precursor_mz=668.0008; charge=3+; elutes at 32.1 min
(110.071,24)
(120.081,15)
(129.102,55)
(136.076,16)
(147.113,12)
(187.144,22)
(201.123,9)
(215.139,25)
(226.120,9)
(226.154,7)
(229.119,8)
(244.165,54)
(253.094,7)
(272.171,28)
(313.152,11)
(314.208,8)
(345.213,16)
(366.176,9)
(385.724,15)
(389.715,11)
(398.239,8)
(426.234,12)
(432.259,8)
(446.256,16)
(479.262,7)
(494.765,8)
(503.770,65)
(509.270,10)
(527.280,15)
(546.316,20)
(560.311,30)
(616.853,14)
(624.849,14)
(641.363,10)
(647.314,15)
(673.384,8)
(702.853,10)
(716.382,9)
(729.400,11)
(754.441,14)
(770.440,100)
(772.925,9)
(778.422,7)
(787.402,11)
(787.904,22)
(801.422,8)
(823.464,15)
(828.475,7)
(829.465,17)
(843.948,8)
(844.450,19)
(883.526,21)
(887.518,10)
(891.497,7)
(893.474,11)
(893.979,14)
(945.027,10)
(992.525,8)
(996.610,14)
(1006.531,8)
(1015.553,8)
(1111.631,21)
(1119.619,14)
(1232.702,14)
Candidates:
  KAINTMGLYFSEPYDPR [fairly confident]
Monoisotopic mass: 2000.9666 Da
Precursor mass error: +7.0 ppm
Explained intensity: 10%
Cleavages seen: 5 of 16
Protein match: Alpha/beta hydrolase (Amuc_0194, B2UM89)
Organism: Akkermansia muciniphila
Measured neutral mass: 2000.981 Da
Residues the ladder does not order: K1-G7, F10-E12, P13-D15, P16-R17
Fragment matches:
(110.071,24) [?]
(120.081,15) [immonium F]
(129.102,55) [?]
(136.076,16) [immonium Y]
(147.113,12) [?]
(187.144,22) [?]
(201.123,9) [?]
(215.139,25) [?]
(226.120,9) [?]
(226.154,7) [?]
(229.119,8) [?]
(244.165,54) [?]
(253.094,7) [?]
(272.171,28) [y2]
(313.152,11) [?]
(314.208,8) [?]
(345.213,16) [?]
(366.176,9) [?]
(385.724,15) [?]
(389.715,11) [?]
(398.239,8) [?]
(426.234,12) [?]
(432.259,8) [?]
(446.256,16) [?]
(479.262,7) [?]
(494.765,8) [?]
(503.770,65) [?]
(509.270,10) [?]
(527.280,15) [?]
(546.316,20) [?]
(560.311,30) [?]
(616.853,14) [?]
(624.849,14) [?]
(641.363,10) [?]
(647.314,15) [y5]
(673.384,8) [?]
(702.853,10) [?]
(716.382,9) [b7]
(729.400,11) [?]
(754.441,14) [?]
(770.440,100) [?]
(772.925,9) [?]
(778.422,7) [?]
(787.402,11) [?]
(787.904,22) [?]
(801.422,8) [?]
(823.464,15) [?]
(828.475,7) [?]
(829.465,17) [b8]
(843.948,8) [?]
(844.450,19) [?]
(883.526,21) [?]
(887.518,10) [?]
(891.497,7) [?]
(893.474,11) [?]
(893.979,14) [?]
(945.027,10) [?]
(992.525,8) [b9]
(996.610,14) [?]
(1006.531,8) [?]
(1015.553,8) [?]
(1111.631,21) [?]
(1119.619,14) [?]
(1232.702,14) [?]
Likely also present: LDKNAVLHDLLPTNITPK [z=3] - 147.113 y1, 229.119 b2, 244.165 y2, 345.213 y3, 641.363 b6, 770.440 y7, 883.526 y8, 996.610 y9, 1006.531 b9, 1111.631 y10, 1119.619 b10, 1232.702 b11

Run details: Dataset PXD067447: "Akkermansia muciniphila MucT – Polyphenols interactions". The sample is from Akkermansia muciniphila ATCC BAA-835. The proteins underwent trypsin digestion. Spectra from Orbitrap Exploris 480, fragmentation method HCD.